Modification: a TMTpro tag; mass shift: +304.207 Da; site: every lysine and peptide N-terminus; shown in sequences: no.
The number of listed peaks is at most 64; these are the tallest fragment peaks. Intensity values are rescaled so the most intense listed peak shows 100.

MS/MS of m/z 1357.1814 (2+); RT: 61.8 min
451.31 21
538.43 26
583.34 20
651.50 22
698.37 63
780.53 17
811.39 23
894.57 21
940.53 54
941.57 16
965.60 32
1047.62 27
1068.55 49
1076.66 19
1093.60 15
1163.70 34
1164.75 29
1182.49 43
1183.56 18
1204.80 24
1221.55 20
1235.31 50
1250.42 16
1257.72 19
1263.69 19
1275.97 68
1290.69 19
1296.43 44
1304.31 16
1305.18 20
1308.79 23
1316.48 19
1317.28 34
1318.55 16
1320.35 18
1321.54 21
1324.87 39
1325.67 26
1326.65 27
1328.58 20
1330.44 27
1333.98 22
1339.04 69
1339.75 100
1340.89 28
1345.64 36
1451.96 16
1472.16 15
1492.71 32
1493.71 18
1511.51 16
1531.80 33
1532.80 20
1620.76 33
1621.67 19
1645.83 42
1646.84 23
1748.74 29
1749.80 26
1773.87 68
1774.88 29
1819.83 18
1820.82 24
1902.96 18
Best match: YDDIEGANYFQQANELSK - secure, 99%
Chemical formula: C108[13C]14H183N25[15N]4O40
Calculated monoisotopic mass: 2712.3528 Da
Precursor error: -1.7 ppm
Share of listed intensity explained: 52%
Backbone bonds with an ion: 15 of 17
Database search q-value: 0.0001
Precursor neutral mass: 2712.348 Da
Residues the ladder does not order: Y1-D2, G6-A7
Fragment annotation: 1773.87 y13 | 698.37 b3 | 940.53 b5 | 1068.55 b7 | 1182.49 b8 | 1645.83 y11 | 1345.64 b9 | 1620.76 b11 | 1531.80 y10 | 1492.71 b10 | 965.60 y6 | 1748.74 b12 | 1774.88 y13 iso1 | 1749.80 b12 iso1 | 538.43 y2 | 1820.82 b13 iso1 | 1646.84 y11 iso1 | 811.39 b4 | 651.50 y3 | 894.57 y5 | 451.31 y1 | 1221.55 y8 | 1328.58 b9-NH3 | 1532.80 y10 iso1 | 583.34 b2 | 1621.67 b11 iso1 | 1076.66 y7-NH3 | 1493.71 b10 iso1 | 1819.83 b13 | 1183.56 b8 iso1 | 1902.96 y14 | 780.53 y4 | 941.57 b5 iso1 | 1093.60 y7

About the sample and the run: The sample material stems from Homo sapiens. The sample: strain: HEK293T; material: cultured cells; extract: AHA-labelled newly synthesized proteins, streptavidin enrichment. Cleavage enzyme: trypsin. Acquired on Orbitrap Fusion Lumos with CID. The fragment scans are low resolution (about ±0.5 m/z).